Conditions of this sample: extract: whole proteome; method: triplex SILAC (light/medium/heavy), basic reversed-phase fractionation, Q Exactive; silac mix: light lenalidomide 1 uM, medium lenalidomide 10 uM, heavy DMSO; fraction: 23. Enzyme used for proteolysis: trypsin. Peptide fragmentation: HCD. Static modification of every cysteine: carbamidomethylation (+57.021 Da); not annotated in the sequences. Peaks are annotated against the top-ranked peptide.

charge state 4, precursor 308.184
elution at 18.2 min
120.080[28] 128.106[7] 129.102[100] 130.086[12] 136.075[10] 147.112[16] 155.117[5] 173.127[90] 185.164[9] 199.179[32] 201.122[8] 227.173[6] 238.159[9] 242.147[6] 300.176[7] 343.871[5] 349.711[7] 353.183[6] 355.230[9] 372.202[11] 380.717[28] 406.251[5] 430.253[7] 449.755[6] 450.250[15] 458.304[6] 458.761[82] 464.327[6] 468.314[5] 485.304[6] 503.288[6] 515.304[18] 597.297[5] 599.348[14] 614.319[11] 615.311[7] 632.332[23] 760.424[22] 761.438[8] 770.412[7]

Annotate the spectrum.
y1-H2O	129.102
y1-NH3	130.086
y1	147.112
a2	173.127
int LL-CO	199.179
b2	201.122
int LL	227.173
y9+++	343.871
y6-NH3++	372.202
y6++	380.717
y7++	430.253
y8-H2O++	449.755
y8-NH3++	450.250
y8++	458.761
y4	503.288
y9++	515.304
y5-H2O	614.319
y5-NH3	615.311
y5	632.332
y6	760.424

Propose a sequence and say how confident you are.
SLLGVKENNKK (confidence 0.99)

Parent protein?
RNA-binding protein with serine-rich domain 1 (RNPS1, Q15287), residues 10 to 20.